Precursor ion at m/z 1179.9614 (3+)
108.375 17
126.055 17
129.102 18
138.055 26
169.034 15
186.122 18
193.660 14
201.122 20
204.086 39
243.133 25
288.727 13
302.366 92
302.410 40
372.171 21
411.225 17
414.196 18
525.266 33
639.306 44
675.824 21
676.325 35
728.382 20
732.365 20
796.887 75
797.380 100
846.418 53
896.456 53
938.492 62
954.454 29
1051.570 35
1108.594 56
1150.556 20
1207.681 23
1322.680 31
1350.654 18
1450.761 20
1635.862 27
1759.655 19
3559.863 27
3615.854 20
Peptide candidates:
  VTYESEKAELAELEVVLALQDVGISLVNNYTK | high
Modifications: none | Formula: C158H257N37O54 | Theoretical neutral mass: 3536.8502 Da | Precursor error: +3.4 ppm | Bond coverage: 15 of 31 | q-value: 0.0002 | Precursor neutral mass: 3536.862 Da | Residues the ladder does not order: V1-T2, Y3-L10, A11-E12, V16-L19, S25-V27, Y30-K32
What each peak is:
  129.102 y1-H2O
  201.122 b2
  243.133 int EL
  372.171 int ELE
  411.225 y3
  525.266 y4
  639.306 y5
  675.824 b12²⁺
  732.365 b13²⁺
  796.887 b14²⁺
  797.380 b14²⁺ isotope
  846.418 b15²⁺
  938.492 y8
  1051.570 y9
  1108.594 y10
  1150.556 b10
  1207.681 y11
  1322.680 y12
  1350.654 b12
  1450.761 y13

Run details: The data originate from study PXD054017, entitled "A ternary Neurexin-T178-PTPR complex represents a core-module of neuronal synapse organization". Species listed for the study: Mus musculus and Rattus norvegicus. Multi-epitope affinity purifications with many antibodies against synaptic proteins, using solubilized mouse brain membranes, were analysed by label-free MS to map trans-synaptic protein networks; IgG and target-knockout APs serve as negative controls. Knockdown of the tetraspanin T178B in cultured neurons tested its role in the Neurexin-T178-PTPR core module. Recorded for this sample: material: brain membrane fraction; treatment: none (input membranes); method: Q Exactive HF-X, HCD top25. Digested with trypsin. Fragmentation was carried out by HCD.